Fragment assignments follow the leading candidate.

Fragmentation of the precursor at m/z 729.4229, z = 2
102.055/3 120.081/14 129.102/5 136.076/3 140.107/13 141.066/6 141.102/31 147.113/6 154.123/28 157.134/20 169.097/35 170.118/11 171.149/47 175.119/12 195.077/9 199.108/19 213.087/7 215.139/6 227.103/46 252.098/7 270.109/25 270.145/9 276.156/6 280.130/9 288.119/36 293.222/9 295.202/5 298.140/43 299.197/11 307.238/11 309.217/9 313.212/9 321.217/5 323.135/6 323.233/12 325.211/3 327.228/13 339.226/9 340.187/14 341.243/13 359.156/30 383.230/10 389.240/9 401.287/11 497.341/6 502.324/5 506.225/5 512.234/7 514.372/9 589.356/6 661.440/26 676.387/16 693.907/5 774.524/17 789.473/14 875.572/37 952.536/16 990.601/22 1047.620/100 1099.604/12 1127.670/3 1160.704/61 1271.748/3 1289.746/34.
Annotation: 175.12 y1 | 401.29 y3 | 514.37 y4 | 661.44 y5 | 774.52 y6 | 875.57 y7 | 990.60 y8 | 1047.62 y9 | 1160.70 y10 | 1289.75 y11 | 693.91 y12 2+ | 169.10 b2 | 298.14 b3 | 497.34 y4-NH3 | 280.13 b3-H2O | 141.10 a2 | 270.15 a3 | 199.11 int. PE-CO | 215.14 int. TI | 227.10 int. PE | 340.19 int. PEL | 512.23 int. PELGD | 102.06 E immonium | 120.08 F immonium
Leading candidate: APELGDTIFIILR
Estimated probability: 99%
Chemical formula: C68H112N16O19
Theoretical neutral mass: 1456.8290 Da
Intensity explained: 55%
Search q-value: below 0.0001
Source protein: Very long chain fatty acid elongase 6 (Elovl6, Q920L5)
Taxon: Mus musculus
Observed mass: 1456.831 Da

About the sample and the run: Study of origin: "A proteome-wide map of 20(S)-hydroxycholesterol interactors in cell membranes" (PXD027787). The sample originates from Mus musculus. The digestion used trypsin. Fragmented by HCD.